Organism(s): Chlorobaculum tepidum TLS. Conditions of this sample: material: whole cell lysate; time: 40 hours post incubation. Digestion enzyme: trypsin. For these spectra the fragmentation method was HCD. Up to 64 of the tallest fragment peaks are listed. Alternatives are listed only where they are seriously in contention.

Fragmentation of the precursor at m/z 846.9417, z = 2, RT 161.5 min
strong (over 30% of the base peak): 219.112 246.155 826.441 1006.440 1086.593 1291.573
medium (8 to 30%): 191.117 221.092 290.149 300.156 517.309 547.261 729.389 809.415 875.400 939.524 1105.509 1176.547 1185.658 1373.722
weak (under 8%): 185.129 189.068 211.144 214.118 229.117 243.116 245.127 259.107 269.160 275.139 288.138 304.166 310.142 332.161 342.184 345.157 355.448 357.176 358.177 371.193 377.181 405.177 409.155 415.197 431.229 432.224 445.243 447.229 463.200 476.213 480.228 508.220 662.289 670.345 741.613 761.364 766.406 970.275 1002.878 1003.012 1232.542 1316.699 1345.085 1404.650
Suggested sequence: YGVGMVFLPPDLTQR
Posterior probability: 99%
Theoretical neutral mass: 1691.8705 Da
Backbone bonds with an ion: 9 of 14
Protein match: Glutamate synthase [NADPH] large chain (gltB, Q8KFC6)
Order not fixed by the main ion series: Y1-G2, P10-D11, L12-R15
Peak identities: 826.44 -> y7; 1086.59 -> y9; 517.31 -> y4; 1185.66 -> y10; 939.52 -> y8; 809.42 -> y7-NH3; 221.09 -> b2; 1373.72 -> y12; 729.39 -> y6; 214.12 -> int. GVG; 288.14 -> int. VGM; 345.16 -> int. GVGM; 1316.70 -> y11; 508.22 -> b5; 480.23 -> a5; 310.14 -> int. PPD; 377.18 -> b4
Apparently also in the isolation window: FAALDAVMNVDWDAR [z=2] - 219.11 -> b2; 246.16 -> y2; 290.15 -> b3; 547.26 -> y4; 662.29 -> y5; 875.40 -> y7; 1006.44 -> y8; 1105.51 -> y9; 1176.55 -> y10; 1291.57 -> y11; 1404.65 -> y12